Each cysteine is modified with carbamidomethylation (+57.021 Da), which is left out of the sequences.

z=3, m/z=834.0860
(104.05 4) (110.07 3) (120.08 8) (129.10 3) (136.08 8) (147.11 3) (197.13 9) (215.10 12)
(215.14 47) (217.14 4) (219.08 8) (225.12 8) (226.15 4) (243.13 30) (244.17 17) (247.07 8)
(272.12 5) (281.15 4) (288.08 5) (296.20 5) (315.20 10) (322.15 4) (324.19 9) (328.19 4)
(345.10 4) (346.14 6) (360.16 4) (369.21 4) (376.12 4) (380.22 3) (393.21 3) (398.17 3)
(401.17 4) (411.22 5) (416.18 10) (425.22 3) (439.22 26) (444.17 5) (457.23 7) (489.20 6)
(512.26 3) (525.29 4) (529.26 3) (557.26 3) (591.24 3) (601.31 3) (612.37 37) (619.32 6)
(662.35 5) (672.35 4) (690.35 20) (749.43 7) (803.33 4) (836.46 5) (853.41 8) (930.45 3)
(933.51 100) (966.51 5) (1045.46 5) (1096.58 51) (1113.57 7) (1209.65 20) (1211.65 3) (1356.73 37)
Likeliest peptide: ELVDMLGDDGVFLYPSHPTVAPK [99%]
Modified residues: none | Intensity explained: 78% | Backbone bonds with an ion: 12 of 22 | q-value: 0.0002 | Order not shown by the fragments: E1-L2, V3-D4, M5-V11, P18-V20
Peak annotations: 104.05 = imm M, 110.07 = imm H, 120.08 = imm F, 129.10 = y1-18, 136.08 = imm Y, 147.11 = y1, 215.10 = internal VD, 215.14 = a2, 219.08 = internal DM-28, 225.12 = b2-18, 226.15 = y2-18, 243.13 = b2, 244.17 = y2, 247.07 = internal DM, 272.12 = internal DGV, 288.08 = internal GDD, 315.20 = y3, 322.15 = internal PSH, 324.19 = b3-18, 328.19 = internal LVD, 345.10 = internal GDDG, 346.14 = internal VDM, 360.16 = internal DML, 369.21 = internal PTVA, 401.17 = internal LGDD, 439.22 = b4-18, 457.23 = b4, 612.37 = y6, 619.32 = internal PSHPTV, 749.43 = y7, 836.46 = y8, 933.51 = y9, 1096.58 = y10, 1209.65 = y11, 1356.73 = y12

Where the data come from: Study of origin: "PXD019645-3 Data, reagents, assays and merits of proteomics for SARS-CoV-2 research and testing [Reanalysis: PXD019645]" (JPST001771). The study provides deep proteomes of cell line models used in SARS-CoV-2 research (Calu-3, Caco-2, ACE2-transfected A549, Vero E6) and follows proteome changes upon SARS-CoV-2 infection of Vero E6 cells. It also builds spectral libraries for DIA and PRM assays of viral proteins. Experimental condition: material: cells. Protease: trypsin. Spectra were acquired on Orbitrap Fusion Lumos.